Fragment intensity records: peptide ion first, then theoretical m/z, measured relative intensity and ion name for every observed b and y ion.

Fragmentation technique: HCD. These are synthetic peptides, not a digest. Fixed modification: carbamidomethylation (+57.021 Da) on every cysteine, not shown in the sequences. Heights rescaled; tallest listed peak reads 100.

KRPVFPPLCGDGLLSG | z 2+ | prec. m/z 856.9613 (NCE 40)
163.07[49] (y2+)
276.16[5] (y3+)
285.20[56] (b2+)
468.29[20] (b8++)
481.32[28] (b4+)
548.31[15] (b9++)
628.39[100] (b5+)
634.33[16] (b11++)
662.85[33] (b12++)
719.39[11] (b13++)
725.45[33] (b6+)
822.50[8] (b7+)
935.58[49] (b8+)
1085.53[8] (y11+)
1267.66[18] (b11+)
1324.68[26] (b12+)

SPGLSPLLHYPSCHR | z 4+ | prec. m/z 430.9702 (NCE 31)
156.59[2] (y2++)
175.12[17] (y1+)
185.09[23] (b2+)
236.61[2] (y3++)
242.11[10] (b3+)
312.18[14] (y2+)
319.48[13] (y7+++)
328.65[27] (y5++)
355.20[18] (b4+)
357.17[3] (y8+++)
410.18[14] (y6++)
427.22[24] (y10+++)
442.23[6] (b5+)
451.76[2] (b9++)
456.23[6] (y11+++)
472.21[11] (y3+)
478.71[31] (y7++)
535.25[18] (y8++)
539.28[2] (b6+)
559.24[14] (y4+)
591.80[12] (y9++)
640.32[30] (y10++)
652.37[2] (b7+)
656.29[100] (y5+)
683.84[25] (y11++)
768.89[2] (y13++)
819.36[36] (y6+)
956.42[14] (y7+)
1069.50[4] (y8+)

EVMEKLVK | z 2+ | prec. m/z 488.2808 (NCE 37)
147.11[100] (y1+)
229.12[30] (b2+)
246.18[45] (y2+)
359.27[43] (y3+)
360.16[6] (b3+)
374.23[26] (y6++)
423.76[8] (y7++)
487.36[42] (y4+)
616.40[42] (y5+)
617.30[1] (b5+)
730.38[5] (b6+)
747.44[63] (y6+)
829.45[1] (b7+)
846.51[4] (y7+)

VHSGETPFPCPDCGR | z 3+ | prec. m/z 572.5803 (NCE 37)
175.12[7] (y1+)
232.14[4] (y2+)
237.13[33] (b2+)
302.63[8] (y5++)
324.17[9] (b3+)
354.67[3] (b7++)
381.19[2] (b4+)
382.64[7] (y6++)
392.17[55] (y3+)
431.17[11] (y7++)
507.20[7] (y4+)
510.23[14] (b5+)
604.25[100] (y5+)
611.28[55] (b6+)
708.33[2] (b7+)
764.28[25] (y6+)
855.40[15] (b8+)
861.33[90] (y7+)
1008.40[4] (y8+)

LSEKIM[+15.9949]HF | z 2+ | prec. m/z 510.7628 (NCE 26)
166.09[24] (y1+)
201.12[28] (b2+)
303.15[28] (y2+)
330.17[4] (b3+)
346.18[5] (y5++)
410.70[24] (y6++)
428.22[71] (b7++)
450.18[14] (y3+)
454.22[100] (y7++)
458.26[4] (b4+)
563.26[31] (y4+)
571.34[7] (b5+)
691.36[27] (y5+)
718.38[15] (b6+)
820.40[35] (y6+)
855.44[16] (b7+)
907.43[37] (y7+)

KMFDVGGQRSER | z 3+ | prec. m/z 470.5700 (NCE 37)
175.12[46] (y1+)
260.14[2] (b2+)
304.16[2] (y2+)
338.18[2] (y5++)
366.69[2] (y6++)
391.19[8] (y3+)
395.20[9] (y7++)
444.74[100] (y8++)
502.25[18] (y9++)
575.78[56] (y10++)
641.30[64] (y11++)
732.37[5] (y6+)
789.40[3] (y7+)
1003.49[2] (y9+)

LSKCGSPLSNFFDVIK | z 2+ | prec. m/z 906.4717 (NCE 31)
147.11[19] (y1+)
201.12[6] (b2+)
260.20[22] (y2+)
329.22[9] (b3+)
359.27[16] (y3+)
474.29[9] (y4+)
489.25[31] (b4+)
546.27[6] (b5+)
621.36[9] (y5+)
633.30[34] (b6+)
727.34[19] (b13++)
730.36[3] (b7+)
768.43[9] (y6+)
776.88[6] (b14++)
806.41[72] (y14++)
843.44[9] (b8+)
849.93[34] (y15++)
882.47[12] (y7+)
930.47[3] (b9+)
969.50[22] (y8+)
1044.51[6] (b10+)
1082.59[3] (y9+)
1179.64[100] (y10+)
1191.58[3] (b11+)
1266.67[16] (y11+)
1323.69[41] (y12+)
1338.65[3] (b12+)
1453.68[9] (b13+)
1483.72[44] (y13+)
1552.75[6] (b14+)
1665.83[3] (b15+)

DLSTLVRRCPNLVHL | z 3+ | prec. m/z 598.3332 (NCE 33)
132.10[30] (y1+)
229.12[12] (b2+)
269.16[50] (y2+)
316.15[2] (b3+)
368.23[2] (y3+)
471.28[2] (b8++)
504.77[2] (y8++)
551.30[3] (b9++)
599.82[4] (b10++)
632.36[2] (y10++)
656.84[19] (b11++)
713.39[52] (b12++)
739.42[3] (y12++)
762.92[100] (b13++)
782.94[20] (y13++)
831.45[19] (b14++)
852.44[2] (y7+)